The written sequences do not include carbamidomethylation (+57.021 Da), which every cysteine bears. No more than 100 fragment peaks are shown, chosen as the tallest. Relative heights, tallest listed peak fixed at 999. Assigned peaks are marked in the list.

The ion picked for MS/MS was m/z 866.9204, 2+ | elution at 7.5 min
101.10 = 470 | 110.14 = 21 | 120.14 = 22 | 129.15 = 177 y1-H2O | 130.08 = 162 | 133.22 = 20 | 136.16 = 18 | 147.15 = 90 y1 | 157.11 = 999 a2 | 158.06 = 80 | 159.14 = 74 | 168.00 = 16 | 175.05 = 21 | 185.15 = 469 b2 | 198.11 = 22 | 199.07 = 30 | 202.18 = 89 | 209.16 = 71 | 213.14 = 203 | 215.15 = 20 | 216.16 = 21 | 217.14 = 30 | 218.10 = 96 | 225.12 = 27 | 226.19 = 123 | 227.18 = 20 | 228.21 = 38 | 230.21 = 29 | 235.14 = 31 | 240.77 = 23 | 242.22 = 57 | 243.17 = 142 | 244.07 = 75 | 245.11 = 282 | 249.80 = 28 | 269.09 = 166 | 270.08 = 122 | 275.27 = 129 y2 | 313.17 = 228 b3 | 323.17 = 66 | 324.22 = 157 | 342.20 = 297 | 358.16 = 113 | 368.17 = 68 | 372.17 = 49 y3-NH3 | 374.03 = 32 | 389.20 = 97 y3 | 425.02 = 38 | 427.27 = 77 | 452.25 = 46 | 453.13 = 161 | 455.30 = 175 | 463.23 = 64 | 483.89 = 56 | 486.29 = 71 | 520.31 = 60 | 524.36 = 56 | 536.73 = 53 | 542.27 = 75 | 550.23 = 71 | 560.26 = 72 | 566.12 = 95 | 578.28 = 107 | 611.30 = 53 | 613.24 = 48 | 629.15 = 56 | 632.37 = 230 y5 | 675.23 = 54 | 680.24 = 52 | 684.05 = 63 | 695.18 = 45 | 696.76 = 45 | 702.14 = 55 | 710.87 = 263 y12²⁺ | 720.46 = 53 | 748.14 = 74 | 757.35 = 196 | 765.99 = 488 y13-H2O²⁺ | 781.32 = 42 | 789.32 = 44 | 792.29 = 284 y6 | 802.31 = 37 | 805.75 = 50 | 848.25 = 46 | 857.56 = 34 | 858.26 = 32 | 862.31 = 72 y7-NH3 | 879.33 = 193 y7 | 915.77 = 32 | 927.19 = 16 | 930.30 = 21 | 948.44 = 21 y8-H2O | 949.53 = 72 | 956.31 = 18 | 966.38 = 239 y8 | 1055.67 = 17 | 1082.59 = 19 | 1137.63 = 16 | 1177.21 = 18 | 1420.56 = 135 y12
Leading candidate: AIQPDELSSCGWNKK - 99%
Elemental formula: C74H117N21O25S; Precursor neutral mass: 1731.826 Da; Order not fixed by the main ion series: A1-I2, P4-L7, G11-W12

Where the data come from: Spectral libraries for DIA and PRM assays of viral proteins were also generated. Proteolysis: trypsin. Analysis was carried out on Orbitrap Fusion Lumos. Fragments were measured at unit resolution, so match them within 0.5 m/z.